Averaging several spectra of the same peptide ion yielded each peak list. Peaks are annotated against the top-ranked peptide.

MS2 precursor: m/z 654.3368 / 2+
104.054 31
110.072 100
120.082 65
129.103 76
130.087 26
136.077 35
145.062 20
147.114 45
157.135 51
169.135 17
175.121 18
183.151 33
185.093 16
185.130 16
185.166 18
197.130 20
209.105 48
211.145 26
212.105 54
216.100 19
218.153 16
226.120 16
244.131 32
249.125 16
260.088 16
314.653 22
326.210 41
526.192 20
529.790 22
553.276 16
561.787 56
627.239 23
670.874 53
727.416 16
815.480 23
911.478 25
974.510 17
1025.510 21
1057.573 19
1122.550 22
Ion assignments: 147.114 y1+, 218.153 y2+, 911.478 y8+, 185.130 b2+, 129.103 y1-H2O+, 130.087 y1-NH3+, 157.135 a2+, 104.054 M immonium, 136.077 Y immonium
Putative peptide: AIPN(deam)YNVM(ox)GLAK
Est. probability: 0.80
Could also be: AIPNYN(deam)VM(ox)GLAK, 0.10
Positional isomers that this scan does not fully resolve.
Taxon: Escherichia coli

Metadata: Sample source (organism): Escherichia coli. Dissociation method: HCD.